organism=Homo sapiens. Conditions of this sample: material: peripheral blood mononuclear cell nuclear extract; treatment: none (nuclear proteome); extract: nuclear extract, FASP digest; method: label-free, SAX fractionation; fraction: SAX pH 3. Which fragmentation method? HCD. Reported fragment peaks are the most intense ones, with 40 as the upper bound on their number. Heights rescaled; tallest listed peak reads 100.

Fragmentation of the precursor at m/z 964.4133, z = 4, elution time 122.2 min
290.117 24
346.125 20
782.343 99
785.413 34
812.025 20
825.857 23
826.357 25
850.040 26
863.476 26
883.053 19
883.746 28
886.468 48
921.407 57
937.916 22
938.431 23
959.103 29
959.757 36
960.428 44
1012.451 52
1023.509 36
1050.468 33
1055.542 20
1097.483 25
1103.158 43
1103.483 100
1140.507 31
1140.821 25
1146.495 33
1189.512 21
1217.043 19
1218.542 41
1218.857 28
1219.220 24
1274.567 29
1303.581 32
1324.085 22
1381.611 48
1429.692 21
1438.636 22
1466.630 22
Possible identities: {"MASEEGTNC(+57.02)IDVDEC(+57.02)LRPDVC(+57.02)GEGHC(+57.02)VNTVGAFR": "90%"}
Modifications: carbamidomethylation on C9, carbamidomethylation on C15, carbamidomethylation on C21 and carbamidomethylation on C26; Chemical formula: C154H244N48O58S5; Calculated monoisotopic mass: 3853.6223 Da; Organism: Homo sapiens; Stretches of unproven order: M1-S3, G6-T7, E14-R17, P18-V20, C21-H25, V27-R34
Fragment matches: {"y(8)": 863.476, "y(9)": 1023.509, "y(14)^2+": 782.343, "y(17)^2+": 937.916, "y(21)^2+": 1217.043, "y(22)^2+": 1274.567, "y(22)^3+": 850.040, "y(23)^2+": 1324.085, "y(23)^3+": 883.053, "y(24)^2+": 1381.611, "y(24)^3+": 921.407, "y(25)^3+": 959.103, "y(26)^3+": 1012.451, "y(27)^3+": 1050.468, "y(29)^3+": 1103.158, "b(3)": 290.117, "b(20)^2+": 1146.495, "SEE internal": 346.125}